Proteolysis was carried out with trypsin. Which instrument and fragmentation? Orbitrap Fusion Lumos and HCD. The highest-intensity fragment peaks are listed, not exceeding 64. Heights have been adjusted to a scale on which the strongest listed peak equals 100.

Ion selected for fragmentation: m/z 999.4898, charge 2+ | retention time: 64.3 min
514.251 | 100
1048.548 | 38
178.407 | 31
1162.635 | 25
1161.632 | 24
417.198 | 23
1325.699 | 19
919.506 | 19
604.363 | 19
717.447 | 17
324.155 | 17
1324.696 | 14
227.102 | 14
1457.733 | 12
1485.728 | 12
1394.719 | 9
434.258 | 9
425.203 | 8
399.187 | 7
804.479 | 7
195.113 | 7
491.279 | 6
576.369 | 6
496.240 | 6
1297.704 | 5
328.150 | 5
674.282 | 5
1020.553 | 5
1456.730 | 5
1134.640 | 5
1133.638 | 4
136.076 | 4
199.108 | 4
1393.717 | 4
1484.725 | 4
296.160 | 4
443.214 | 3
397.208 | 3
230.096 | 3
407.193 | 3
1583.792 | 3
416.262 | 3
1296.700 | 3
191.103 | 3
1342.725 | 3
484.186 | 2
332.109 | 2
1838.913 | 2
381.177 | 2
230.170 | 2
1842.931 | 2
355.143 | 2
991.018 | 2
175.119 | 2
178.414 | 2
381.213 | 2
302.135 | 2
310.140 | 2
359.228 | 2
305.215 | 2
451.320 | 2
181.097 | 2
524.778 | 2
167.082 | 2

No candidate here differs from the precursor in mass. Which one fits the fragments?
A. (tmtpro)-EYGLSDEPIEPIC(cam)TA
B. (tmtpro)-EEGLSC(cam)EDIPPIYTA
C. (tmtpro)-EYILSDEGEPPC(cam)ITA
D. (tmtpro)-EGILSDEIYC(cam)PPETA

Candidate D: (tmtpro)-EGILSDEIYC(cam)PPETA. b and y ions matched in the spectrum: 2 for A, 2 for B, 2 for C and 14 for D.

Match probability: 0.99
Assignments: 514.251 (y5), 1048.548 (b7), 1162.635 (b8 13C), 1161.632 (b8), 417.198 (y4), 1325.699 (b9 13C), 919.506 (b6), 604.363 (b3), 717.447 (b4), 324.155 (int. PPE), 1324.696 (b9), 227.102 (int. PE), 434.258 (b1), 425.203 (int. PPET), 399.187 (y4-H2O), 804.479 (b5), 195.113 (int. PP), 491.279 (b2), 576.369 (a3), 496.240 (y5-H2O), 328.150 (int. PET), 674.282 (y6), 1020.553 (a7), 1456.730 (a10), 1134.640 (a8 13C), 1133.638 (a8), 136.076 (immonium Y), 199.108 (int. PE-CO), 1484.725 (b10), 1296.700 (a9), 191.103 (y2), 484.186 (int. C(cam)PPE), 332.109 (int. SDE), 355.143 (int. C(cam)PP), 302.135 (y3-H2O), 310.140 (int. PET-H2O), 305.215 (cleaved tag)